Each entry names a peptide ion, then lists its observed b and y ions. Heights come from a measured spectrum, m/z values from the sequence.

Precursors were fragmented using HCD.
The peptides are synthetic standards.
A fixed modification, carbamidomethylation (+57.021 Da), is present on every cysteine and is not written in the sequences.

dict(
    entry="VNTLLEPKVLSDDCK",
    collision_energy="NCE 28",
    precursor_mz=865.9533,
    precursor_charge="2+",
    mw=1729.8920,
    peaks=[(147.113,9,"y(1)"),(214.119,15,"b(2)"),(307.143,53,"y(2)"),(315.166,37,"b(3)"),(422.170,13,"y(3)"),(428.250,16,"b(4)"),(531.268,6,"y(9)^2+"),(537.197,5,"y(4)"),(541.334,7,"b(5)"),(595.790,2,"y(10)^2+"),(624.229,15,"y(5)"),(652.332,2,"y(11)^2+"),(670.377,9,"b(6)"),(708.874,10,"y(12)^2+"),(737.313,18,"y(6)"),(759.398,25,"y(13)^2+"),(816.419,19,"y(14)^2+"),(836.382,9,"y(7)"),(964.477,4,"y(8)"),(994.593,8,"b(9)"),(1061.530,100,"y(9)"),(1107.677,5,"b(10)"),(1190.572,36,"y(10)"),(1303.656,37,"y(11)"),(1309.736,8,"b(12)"),(1416.740,8,"y(12)"),(1424.763,24,"b(13)"),(1517.788,8,"y(13)"),(1584.794,4,"b(14)"),(1631.831,1,"y(14)")]
)

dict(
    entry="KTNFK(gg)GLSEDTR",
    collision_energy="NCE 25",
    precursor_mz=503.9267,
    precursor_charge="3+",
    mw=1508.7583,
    peaks=[(175.119,2,"y(1)"),(230.150,3,"b(2)"),(276.167,35,"y(2)"),(304.138,7,"y(5)^2+"),(344.193,4,"b(3)"),(360.680,4,"y(6)^2+"),(367.203,13,"b(5)^2+"),(391.194,12,"y(3)"),(395.714,3,"b(6)^2+"),(452.256,17,"b(7)^2+"),(491.261,12,"b(4)"),(495.772,8,"b(8)^2+"),(510.259,11,"y(8)^2+"),(520.236,23,"y(4)"),(583.794,5,"y(9)^2+"),(607.268,100,"y(5)"),(617.807,11,"b(10)^2+"),(640.815,3,"y(10)^2+"),(691.339,7,"y(11)^2+"),(720.352,10,"y(6)"),(733.399,9,"b(5)"),(777.374,37,"y(7)"),(790.421,8,"b(6)"),(903.505,5,"b(7)")]
)

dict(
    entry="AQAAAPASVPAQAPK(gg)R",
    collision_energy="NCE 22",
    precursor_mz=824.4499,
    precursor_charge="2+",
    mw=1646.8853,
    peaks=[(200.103,6,"b(2)"),(271.140,9,"b(3)"),(342.177,16,"b(4)"),(413.214,40,"b(5)"),(510.267,2,"b(6)"),(514.310,9,"y(3)"),(581.304,7,"b(7)"),(585.347,5,"y(4)"),(618.346,37,"y(11)^2+"),(653.865,13,"y(12)^2+"),(668.336,4,"b(8)"),(689.383,5,"y(13)^2+"),(713.405,1,"y(5)"),(724.902,8,"y(14)^2+"),(767.405,23,"b(9)"),(881.495,73,"y(7)"),(980.564,7,"y(8)"),(1063.553,1,"b(12)"),(1067.596,9,"y(9)"),(1134.590,4,"b(13)"),(1138.633,3,"y(10)"),(1235.686,100,"y(11)"),(1306.723,10,"y(12)"),(1377.760,2,"y(13)"),(1448.797,2,"y(14)"),(1473.781,1,"b(15)")]
)

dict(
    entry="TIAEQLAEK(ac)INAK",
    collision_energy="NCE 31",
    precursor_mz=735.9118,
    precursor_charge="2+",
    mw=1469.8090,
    peaks=[(147.113,8,"y(1)"),(215.139,60,"b(2)"),(218.150,9,"y(2)"),(286.176,25,"b(3)"),(332.193,33,"y(3)"),(415.219,12,"b(4)"),(445.277,25,"y(4)"),(543.277,8,"b(5)"),(615.382,31,"y(5)"),(656.361,5,"b(6)"),(727.398,2,"b(7)"),(744.425,45,"y(6)"),(815.462,100,"y(7)"),(928.546,58,"y(8)"),(1026.547,2,"b(9)"),(1056.605,32,"y(9)"),(1185.647,26,"y(10)"),(1256.684,65,"y(11)")]
)